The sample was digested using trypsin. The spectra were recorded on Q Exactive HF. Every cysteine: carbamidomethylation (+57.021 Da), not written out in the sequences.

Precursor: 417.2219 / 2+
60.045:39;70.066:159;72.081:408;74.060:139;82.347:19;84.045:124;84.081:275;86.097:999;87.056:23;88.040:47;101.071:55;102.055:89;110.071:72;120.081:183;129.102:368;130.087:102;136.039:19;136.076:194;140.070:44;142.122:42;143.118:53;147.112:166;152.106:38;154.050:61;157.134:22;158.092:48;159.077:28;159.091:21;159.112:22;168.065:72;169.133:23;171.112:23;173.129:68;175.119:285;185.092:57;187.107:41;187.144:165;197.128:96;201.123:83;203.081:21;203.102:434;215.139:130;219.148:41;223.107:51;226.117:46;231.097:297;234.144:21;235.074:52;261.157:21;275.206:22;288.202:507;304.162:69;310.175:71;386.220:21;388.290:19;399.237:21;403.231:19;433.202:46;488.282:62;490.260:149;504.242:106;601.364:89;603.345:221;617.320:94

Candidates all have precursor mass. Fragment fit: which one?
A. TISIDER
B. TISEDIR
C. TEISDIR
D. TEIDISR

Final answer: C, TEISDIR.

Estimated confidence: 95%
Fragment annotation: y1 at 175.119 | y2 at 288.202 | y3 at 403.231 | y4 at 490.260 | y5 at 603.345 | b2 at 231.097 | y1-NH3 at 158.092 | a1 at 74.060 | a2 at 203.102 | internal-IS-CO at 173.129 | internal-IS at 201.123 | Imm-S at 60.045 | Imm-E-H2O at 84.045 | Imm-L/I at 86.097 | Imm-D at 88.040 | Imm-E at 102.055